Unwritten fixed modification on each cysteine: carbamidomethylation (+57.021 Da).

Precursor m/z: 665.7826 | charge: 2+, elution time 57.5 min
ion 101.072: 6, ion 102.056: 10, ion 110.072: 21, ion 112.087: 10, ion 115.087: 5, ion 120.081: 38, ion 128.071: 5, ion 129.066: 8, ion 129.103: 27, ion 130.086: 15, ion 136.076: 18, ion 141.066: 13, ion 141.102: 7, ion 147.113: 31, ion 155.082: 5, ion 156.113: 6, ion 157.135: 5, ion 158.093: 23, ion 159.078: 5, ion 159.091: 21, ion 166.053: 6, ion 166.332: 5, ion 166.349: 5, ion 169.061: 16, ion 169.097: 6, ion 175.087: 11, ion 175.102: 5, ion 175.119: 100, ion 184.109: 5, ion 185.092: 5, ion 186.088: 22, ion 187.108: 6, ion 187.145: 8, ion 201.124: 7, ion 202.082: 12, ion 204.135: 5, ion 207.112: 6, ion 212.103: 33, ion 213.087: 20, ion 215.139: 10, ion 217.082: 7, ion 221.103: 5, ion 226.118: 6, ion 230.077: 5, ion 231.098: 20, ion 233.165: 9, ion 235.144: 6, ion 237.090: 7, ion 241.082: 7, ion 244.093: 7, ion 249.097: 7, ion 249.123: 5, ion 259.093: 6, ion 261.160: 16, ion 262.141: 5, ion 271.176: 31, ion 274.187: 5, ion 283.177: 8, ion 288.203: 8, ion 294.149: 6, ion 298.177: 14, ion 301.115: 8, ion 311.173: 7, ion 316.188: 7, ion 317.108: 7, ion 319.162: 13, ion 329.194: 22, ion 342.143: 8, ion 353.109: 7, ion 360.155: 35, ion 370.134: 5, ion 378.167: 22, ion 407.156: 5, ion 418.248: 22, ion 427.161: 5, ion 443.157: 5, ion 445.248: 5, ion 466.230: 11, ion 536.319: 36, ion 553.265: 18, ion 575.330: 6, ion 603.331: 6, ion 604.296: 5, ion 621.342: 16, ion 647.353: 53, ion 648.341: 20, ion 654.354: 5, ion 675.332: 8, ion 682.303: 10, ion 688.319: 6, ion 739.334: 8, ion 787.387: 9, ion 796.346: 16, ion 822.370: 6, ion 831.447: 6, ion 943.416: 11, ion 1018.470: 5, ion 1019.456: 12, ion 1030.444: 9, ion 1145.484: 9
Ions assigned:
120.081: F immonium
147.113: y1
129.103: y1-H2O
158.093: a2
186.088: b2
553.265: y5
796.346: y7
169.061: b2-NH3
130.086: y1-NH3
319.162: y3
943.416: y8
466.230: y4
102.056: E immonium
682.303: y6
1145.484: y10
1030.444: y9
301.115: b3
317.108: int NDS
370.134: b4-H2O
262.141: y2
407.156: int SFGD
Candidate: ANDSFNESFGDK
Posterior probability: 0.99
PTMs: none
Calculated monoisotopic mass: 1329.5473 Da
Cleavages seen: 10 of 11
Protein's organism: Caenorhabditis elegans
Observed mass: 1329.551 Da
Order not shown by the fragments: A1-N2

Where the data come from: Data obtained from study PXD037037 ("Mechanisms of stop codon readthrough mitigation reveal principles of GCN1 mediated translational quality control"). Organisms in this study: Caenorhabditis elegans and Homo sapiens. Proteins were proteolysed with trypsin. Mass spectrometer Q Exactive HF, fragmentation HCD.